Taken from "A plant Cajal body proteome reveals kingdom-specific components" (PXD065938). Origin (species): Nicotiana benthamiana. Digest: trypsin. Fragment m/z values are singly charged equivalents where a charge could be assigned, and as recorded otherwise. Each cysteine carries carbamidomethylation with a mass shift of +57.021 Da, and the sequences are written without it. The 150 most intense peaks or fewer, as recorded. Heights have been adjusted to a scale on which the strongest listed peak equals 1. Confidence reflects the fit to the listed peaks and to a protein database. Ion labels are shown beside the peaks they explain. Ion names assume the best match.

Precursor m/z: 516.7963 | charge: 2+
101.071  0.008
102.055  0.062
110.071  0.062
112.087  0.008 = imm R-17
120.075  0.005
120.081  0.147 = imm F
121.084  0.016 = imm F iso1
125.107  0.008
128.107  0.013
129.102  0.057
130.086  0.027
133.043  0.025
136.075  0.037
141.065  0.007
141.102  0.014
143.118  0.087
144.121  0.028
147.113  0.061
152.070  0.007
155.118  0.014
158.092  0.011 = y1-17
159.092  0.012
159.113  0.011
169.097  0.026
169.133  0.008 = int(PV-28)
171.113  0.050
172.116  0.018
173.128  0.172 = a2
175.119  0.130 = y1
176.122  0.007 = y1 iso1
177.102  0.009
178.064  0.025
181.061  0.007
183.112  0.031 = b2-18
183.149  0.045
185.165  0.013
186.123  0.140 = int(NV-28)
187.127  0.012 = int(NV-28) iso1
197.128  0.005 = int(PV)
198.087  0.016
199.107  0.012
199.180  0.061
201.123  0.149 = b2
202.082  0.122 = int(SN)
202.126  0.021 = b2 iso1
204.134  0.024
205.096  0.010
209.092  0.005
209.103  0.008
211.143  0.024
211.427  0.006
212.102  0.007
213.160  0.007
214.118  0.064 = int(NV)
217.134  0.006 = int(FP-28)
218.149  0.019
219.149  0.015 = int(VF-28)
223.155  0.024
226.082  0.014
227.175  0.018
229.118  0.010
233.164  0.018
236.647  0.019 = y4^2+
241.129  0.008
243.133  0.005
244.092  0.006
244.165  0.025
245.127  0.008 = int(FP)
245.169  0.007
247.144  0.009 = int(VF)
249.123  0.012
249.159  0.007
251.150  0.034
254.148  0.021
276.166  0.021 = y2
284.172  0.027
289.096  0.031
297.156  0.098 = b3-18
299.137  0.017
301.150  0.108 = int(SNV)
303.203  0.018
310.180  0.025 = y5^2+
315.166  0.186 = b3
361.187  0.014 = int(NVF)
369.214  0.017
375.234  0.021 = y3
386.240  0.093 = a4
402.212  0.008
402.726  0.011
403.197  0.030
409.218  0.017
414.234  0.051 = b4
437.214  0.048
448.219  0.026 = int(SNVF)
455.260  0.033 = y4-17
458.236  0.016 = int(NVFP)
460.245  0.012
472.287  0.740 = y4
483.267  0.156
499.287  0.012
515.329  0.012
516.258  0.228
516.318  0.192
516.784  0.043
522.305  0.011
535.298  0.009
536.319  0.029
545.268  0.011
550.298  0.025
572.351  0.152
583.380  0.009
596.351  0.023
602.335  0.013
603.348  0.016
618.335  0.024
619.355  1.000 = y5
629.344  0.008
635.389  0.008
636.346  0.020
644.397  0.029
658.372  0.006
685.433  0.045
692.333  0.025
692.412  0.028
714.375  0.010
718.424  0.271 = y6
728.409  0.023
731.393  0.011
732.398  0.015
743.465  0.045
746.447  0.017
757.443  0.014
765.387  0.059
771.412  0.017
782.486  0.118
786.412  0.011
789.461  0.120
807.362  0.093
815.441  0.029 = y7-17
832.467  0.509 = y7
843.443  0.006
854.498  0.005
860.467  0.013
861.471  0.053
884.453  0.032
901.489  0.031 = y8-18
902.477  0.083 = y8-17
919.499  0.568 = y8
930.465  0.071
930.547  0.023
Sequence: ISNVFPVTR
Estimated confidence: 0.99
Intensity explained: 61% | Cleavages seen: 8 of 8 | Observed mass: 1031.578 Da